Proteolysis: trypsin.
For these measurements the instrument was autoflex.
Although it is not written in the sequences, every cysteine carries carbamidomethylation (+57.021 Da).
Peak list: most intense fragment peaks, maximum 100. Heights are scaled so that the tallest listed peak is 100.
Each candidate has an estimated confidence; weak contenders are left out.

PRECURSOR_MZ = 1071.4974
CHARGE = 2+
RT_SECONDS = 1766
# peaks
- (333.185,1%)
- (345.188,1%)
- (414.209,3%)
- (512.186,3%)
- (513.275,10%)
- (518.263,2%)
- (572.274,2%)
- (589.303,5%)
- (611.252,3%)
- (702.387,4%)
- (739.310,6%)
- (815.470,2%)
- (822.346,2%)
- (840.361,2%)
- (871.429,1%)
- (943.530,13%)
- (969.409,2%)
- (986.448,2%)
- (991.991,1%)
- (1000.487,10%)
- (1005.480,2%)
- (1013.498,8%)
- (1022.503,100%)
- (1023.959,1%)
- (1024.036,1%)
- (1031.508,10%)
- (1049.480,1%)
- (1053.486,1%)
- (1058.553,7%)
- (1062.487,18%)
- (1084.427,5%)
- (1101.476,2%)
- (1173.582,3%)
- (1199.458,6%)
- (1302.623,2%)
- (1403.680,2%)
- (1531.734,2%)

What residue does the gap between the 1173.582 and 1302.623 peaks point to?
That is a gap of 129.041, so it matches glutamate (E) (residue mass 129.043).

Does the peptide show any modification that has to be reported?
Yes. Reportable: phosphorylation on S4.

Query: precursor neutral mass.
The m/z less the proton mass (1.00728), all multiplied by 2, is 2140.980 Da.

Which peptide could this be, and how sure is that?
SRTS(ph)VQTEDDQLIAGQSAR (high, 85%) or SRT(ph)SVQTEDDQLIAGQSAR (very low, 5%)
Too few site-determining ions to place the modification firmly.

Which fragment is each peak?
333.185 → y_3
345.188 → b_3
414.209 → b_4-H3PO4
512.186 → b_4
513.275 → b_5-H3PO4
518.263 → y_5
572.274 → y_6-NH3
589.303 → y_6
611.252 → b_5
702.387 → y_7
739.310 → b_6
815.470 → y_8
822.346 → b_7-H2O
840.361 → b_7
871.429 → b_8-H3PO4
943.530 → y_9
969.409 → b_8
986.448 → b_9-H3PO4
1022.503 → parent-H3PO4 2+
1058.553 → y_10
1062.487 → parent-H2O 2+
1084.427 → b_9
1101.476 → b_10-H3PO4
1173.582 → y_11
1199.458 → b_10
1302.623 → y_12
1403.680 → y_13
1531.734 → y_14

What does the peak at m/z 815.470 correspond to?
m/z 815.470 is identified as y_8, representing the last 8 residues (LIAGQSAR), charge 1+.